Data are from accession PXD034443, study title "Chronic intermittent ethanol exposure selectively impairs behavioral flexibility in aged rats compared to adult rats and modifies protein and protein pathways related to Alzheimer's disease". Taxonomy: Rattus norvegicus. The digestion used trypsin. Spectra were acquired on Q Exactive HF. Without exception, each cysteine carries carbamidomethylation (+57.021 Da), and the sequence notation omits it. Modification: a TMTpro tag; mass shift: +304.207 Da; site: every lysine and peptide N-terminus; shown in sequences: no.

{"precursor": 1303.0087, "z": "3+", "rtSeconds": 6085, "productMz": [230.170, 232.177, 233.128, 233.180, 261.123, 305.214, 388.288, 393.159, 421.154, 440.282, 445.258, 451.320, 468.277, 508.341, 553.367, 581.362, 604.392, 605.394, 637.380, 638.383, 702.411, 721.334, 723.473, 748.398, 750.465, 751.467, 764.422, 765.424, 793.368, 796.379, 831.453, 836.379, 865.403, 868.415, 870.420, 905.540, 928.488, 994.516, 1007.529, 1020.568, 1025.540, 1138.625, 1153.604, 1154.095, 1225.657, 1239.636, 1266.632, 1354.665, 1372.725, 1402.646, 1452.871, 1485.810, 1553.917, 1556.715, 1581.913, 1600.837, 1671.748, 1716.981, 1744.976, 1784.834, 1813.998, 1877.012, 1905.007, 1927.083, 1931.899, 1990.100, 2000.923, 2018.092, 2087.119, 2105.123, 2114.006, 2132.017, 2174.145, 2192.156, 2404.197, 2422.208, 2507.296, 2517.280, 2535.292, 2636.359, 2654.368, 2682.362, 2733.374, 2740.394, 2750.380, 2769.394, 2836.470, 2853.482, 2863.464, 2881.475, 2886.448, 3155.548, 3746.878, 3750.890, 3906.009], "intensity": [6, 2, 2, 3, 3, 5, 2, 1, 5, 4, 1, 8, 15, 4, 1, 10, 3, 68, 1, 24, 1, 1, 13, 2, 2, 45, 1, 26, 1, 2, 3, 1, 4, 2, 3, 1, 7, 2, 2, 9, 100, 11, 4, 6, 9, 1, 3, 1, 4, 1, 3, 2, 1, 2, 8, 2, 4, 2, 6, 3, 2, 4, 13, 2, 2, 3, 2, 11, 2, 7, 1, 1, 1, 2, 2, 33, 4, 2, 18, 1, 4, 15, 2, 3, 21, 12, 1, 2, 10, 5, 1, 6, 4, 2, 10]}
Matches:
#1 YLGIPGDKEYCISSDDLFSLPYCPGK | 99%
Mods: only the fixed ones | Formula: C159[13C]21H275N33[15N]6O52S2 | Monoisotopic mass: 3906.0041 Da | Precursor error: +0.0 ppm | Bond coverage: 24 of 25 | Neutral mass: 3906.004 Da | Residues whose order the peaks leave open: P5-G6
Matched peaks: PY-CO internal at 233.128; PY internal at 261.123; whole tag at 305.214; PYC internal at 421.154; a1 at 440.282; y1 at 451.320; b1 at 468.277; y2 at 508.341; a2 at 553.367; b2 at 581.362; y3 at 605.394; b3 at 638.383; PGDK internal at 702.411; a4 at 723.473; y4-NH3 at 748.398; b4 at 751.467; y4 at 765.424; PGDKE internal at 831.453; b6 at 905.540; y5 at 928.488; PGDKEY internal at 994.516; b7 at 1020.568; y6 at 1025.540; y7 at 1138.625; b15^2 at 1154.095; y8 at 1225.657; y9 at 1372.725; b8 at 1452.871; y10 at 1485.810; a9 at 1553.917; b9 at 1581.913; y11 at 1600.837; a10 at 1716.981; b10 at 1744.976; a11 at 1877.012; b11 at 1905.007; a12 at 1990.100; b12 at 2018.092; b13-H2O at 2087.119; b13 at 2105.123; b14-H2O at 2174.145; b14 at 2192.156; b16-H2O at 2404.197; b16 at 2422.208; a17 at 2507.296; b17-H2O at 2517.280; b17 at 2535.292; a18 at 2654.368; b18 at 2682.362; b19 at 2769.394